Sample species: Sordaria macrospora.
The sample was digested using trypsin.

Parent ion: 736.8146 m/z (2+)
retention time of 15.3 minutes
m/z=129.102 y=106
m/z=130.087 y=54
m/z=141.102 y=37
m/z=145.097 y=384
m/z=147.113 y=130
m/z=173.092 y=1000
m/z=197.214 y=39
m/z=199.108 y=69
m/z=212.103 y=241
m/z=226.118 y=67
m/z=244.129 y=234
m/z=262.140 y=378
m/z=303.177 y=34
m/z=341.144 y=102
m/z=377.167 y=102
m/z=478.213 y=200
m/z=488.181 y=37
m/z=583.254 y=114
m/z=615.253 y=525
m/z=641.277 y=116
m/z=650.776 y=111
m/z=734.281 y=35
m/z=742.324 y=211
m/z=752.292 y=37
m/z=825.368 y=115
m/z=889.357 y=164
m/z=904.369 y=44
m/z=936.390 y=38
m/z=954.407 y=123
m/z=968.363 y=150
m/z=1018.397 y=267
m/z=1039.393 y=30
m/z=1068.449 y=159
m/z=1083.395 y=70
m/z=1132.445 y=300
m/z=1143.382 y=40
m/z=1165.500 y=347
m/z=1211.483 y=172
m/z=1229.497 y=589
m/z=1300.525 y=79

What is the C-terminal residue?
Residue: lysine (K).

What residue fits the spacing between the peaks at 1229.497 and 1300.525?
The spacing comes out at 71.028. That corresponds to alanine (A), residue mass 71.037.

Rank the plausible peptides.
TAAPNEM[Oxidation]TYTDDK
Match probability: 0.99
Other candidates: none found

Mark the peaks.
173.092	b2
1229.497	y10
615.253	y10++
145.097	a2
262.140	y2
1165.500	y10-CH4SO
1132.445	y9
1018.397	y8
212.103	internal PN
244.129	b3
742.324	y6
478.213	y4
1211.483	b11
889.357	y7
1068.449	y9-CH4SO
147.113	y1
954.407	y8-CH4SO
641.277	y5
583.254	y10-CH4SO++
650.776	y11++
129.102	y1-H2O
341.144	internal PNE
377.167	y3
1300.525	y11
226.118	b3-H2O
130.087	y1-NH3
488.181	internal PNEM[Oxidation]
752.292	internal PNEM[Oxidation]TY

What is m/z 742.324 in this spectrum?
m/z 742.324 represents y6, namely the last 6 residues (TYTDDK), charge 1+.

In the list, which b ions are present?
b2, b3 and b11.

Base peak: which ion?
m/z 173.092 is labelled b2, which refers to the first 2 residues (TA), charge 1+.